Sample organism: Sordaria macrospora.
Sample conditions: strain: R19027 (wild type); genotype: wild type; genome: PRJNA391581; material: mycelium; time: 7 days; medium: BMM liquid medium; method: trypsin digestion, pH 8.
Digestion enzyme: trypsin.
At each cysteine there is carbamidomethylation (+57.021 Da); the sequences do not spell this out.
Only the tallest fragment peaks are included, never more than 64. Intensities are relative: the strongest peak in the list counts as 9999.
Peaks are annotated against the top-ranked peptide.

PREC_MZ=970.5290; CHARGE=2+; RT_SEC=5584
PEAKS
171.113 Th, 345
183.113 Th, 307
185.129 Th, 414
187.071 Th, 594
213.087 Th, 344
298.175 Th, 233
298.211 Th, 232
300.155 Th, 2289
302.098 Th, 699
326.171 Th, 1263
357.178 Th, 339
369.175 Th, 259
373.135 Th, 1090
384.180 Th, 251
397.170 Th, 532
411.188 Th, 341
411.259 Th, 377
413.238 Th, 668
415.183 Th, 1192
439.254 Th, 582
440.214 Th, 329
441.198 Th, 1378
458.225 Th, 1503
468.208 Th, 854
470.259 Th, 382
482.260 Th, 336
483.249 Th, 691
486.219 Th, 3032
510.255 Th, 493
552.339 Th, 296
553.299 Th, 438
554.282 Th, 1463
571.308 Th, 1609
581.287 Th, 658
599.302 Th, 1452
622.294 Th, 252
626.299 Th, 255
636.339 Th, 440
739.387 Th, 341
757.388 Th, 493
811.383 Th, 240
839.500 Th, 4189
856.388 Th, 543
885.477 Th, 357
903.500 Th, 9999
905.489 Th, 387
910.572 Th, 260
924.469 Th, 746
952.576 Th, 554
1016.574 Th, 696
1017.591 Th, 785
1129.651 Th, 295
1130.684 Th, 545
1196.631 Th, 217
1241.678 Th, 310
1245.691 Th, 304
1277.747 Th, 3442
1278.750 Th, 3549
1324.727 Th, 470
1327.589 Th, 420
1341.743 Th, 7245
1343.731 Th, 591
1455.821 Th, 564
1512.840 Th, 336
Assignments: 636.339 y5, 903.500 y8 +PGL, 1016.574 y9 +I, 1129.651 y10 +L, 1341.743 y12 +PD, 885.477 y16 2+, 171.113 b2 +LG, 300.155 b3 +E, 415.183 b4 +D, 486.219 b5 +A, 599.302 b6 +L, 811.383 b8 +PD, 924.469 b9 +L, 839.500 y8-CH4SO, 952.576 y9-CH4SO, 1277.747 y12-CH4SO, 1324.727 y12-NH3, 397.170 b4-H2O, 468.208 b5-H2O, 581.287 b6-H2O, 458.225 a5, 571.308 a6, 185.129 int AL, 187.071 int GE, 213.087 int PD, 302.098 int GED, 326.171 int LPD, 373.135 int GEDA, 439.254 int LPDL, 1278.750 y12-CH4SO 13C
Possible identities:
* LGEDALPDLIPGLM(ox)QTLK | 99%
Molecular formula: C86H146N20O28S
Theoretical neutral mass: 1939.0336 Da
Error: +5.1 ppm
Backbone bonds with an ion: 9 of 17
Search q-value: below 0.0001
Species: Sordaria macrospora
Measured neutral mass: 1939.043 Da